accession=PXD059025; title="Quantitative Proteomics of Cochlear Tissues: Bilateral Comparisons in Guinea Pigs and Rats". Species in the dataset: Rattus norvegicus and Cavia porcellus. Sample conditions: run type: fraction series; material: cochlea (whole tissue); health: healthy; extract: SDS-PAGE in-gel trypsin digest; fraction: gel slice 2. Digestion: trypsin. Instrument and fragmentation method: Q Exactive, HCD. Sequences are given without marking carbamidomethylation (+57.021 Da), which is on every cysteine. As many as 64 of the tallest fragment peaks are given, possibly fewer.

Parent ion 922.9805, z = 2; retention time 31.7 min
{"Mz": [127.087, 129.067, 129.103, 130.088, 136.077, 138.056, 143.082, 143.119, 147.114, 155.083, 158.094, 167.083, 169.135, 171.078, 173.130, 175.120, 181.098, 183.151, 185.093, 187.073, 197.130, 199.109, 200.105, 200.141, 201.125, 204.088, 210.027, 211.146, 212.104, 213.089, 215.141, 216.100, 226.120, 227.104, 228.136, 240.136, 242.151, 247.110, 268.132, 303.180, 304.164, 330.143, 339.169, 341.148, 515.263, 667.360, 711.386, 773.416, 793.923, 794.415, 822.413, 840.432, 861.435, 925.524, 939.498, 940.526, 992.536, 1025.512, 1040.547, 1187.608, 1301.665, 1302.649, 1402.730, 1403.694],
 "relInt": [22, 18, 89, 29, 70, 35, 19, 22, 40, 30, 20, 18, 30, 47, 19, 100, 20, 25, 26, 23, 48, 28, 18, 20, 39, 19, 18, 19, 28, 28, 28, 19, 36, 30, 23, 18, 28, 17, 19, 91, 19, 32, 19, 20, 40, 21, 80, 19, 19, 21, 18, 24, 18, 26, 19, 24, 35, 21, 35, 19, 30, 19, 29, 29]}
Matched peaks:
175.12 → y1
303.18 → y3
515.26 → y5
711.39 → y7
840.43 → y8
939.50 → y9
1040.55 → y10
1187.61 → y11
1301.67 → y13
330.14 → b3
158.09 → y1-NH3
822.41 → y8-H2O
216.10 → TGG internal
341.15 → PDGA internal
Peptide call: NSQLTGGFTVEPVPDGAR
Chance of being right: 99%
Theoretical neutral mass: 1843.9064 Da
Precursor mass error: +21.7 ppm
Share of listed intensity explained: 29%
Bond coverage: 10 of 17
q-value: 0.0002
Protein: Heparan sulfate proteoglycan 2 (Hspg2, F1LTJ5)
Protein positions: 1380-1397
Neutral mass: 1843.946 Da